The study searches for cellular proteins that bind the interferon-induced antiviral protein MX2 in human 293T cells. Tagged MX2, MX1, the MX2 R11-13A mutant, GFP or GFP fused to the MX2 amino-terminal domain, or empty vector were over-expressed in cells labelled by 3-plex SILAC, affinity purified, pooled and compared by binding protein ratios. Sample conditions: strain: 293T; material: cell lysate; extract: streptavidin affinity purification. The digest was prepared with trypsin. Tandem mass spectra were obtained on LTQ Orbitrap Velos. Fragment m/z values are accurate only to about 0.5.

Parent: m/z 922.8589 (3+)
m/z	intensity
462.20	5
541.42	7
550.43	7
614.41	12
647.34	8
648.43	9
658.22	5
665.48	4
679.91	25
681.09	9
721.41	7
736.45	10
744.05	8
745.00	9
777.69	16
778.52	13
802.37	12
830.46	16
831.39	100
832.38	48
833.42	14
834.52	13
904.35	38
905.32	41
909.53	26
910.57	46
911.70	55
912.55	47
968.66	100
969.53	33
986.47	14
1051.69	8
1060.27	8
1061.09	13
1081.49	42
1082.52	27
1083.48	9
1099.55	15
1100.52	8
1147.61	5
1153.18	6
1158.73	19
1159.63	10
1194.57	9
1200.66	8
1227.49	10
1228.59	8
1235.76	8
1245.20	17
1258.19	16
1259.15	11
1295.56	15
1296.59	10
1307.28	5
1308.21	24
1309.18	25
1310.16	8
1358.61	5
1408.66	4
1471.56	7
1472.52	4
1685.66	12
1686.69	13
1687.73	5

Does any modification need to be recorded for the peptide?
Yes, report a heavy SILAC label on R1 and a SILAC label on K25.

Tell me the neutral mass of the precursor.
Evaluating 3 × (m/z − 1.00728) gives 2765.555 Da.

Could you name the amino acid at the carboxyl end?
Lysine, written K.

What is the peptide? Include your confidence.
#1 R[Label:13C(6)]WLPAGDALLQMITIHLPSPVTAQK[Label:2H(4)] | high

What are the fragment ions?
831.39 is y8, 968.66 is b17^2+, 911.70 is b16^2+, 832.38 is y8 iso1, 1081.49 is y10, 679.91 is b12^2+, 1309.18 is b24^2+, 1158.73 is b21^2+, 1099.55 is b10, 1295.56 is y12, 986.47 is b9, 802.37 is b7, 614.41 is b11^2+, 1227.49 is b11, 736.45 is b13^2+, 1296.59 is y12 iso1, 648.43 is y12^2+, 1194.57 is y11, 1051.69 is b19-18^2+, 647.34 is y6, 1228.59 is b11 iso1, 1100.52 is b10 iso1, 1235.76 is b23-18^2+, 1153.18 is y22^2+, 1358.61 is b12, 462.20 is b3, 1408.66 is y13